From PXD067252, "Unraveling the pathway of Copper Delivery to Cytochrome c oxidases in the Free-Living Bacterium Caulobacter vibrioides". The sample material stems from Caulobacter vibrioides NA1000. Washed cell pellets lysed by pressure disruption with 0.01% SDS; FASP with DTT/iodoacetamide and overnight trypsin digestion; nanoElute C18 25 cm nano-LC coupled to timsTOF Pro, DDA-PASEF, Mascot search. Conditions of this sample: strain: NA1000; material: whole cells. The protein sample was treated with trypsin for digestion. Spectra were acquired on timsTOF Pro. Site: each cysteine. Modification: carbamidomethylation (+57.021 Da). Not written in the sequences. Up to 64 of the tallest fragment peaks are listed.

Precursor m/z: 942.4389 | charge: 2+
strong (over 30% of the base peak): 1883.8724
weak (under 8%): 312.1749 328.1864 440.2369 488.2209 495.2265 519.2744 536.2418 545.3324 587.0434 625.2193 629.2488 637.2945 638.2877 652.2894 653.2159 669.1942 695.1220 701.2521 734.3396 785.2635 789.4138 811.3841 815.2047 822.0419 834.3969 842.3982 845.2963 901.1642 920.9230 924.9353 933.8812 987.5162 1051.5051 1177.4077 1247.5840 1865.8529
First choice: AEPTHTPQQQPNDQHR (90%)
Mods: none
Molecular formula: C77H118N28O28
Theoretical neutral mass: 1882.8670 Da
Mass error: -2.0 ppm
Source protein: Uncharacterized protein (CCNA_03970, A0A0H3IWJ9)
Location: 2-17
Protein's organism: Caulobacter vibrioides
Order taken from the database: A1-E2, P3-H5, Q8-D13, H15-R16
Fragment ions: 312.1749 [y2]; 440.2369 [y3]; 536.2418 [b5]; 637.2945 [b6]; 652.2894 [y5-NH3]; 734.3396 [b7]; 842.3982 [y14²⁺]; 1247.5840 [y10]; 1883.8724 [precursor]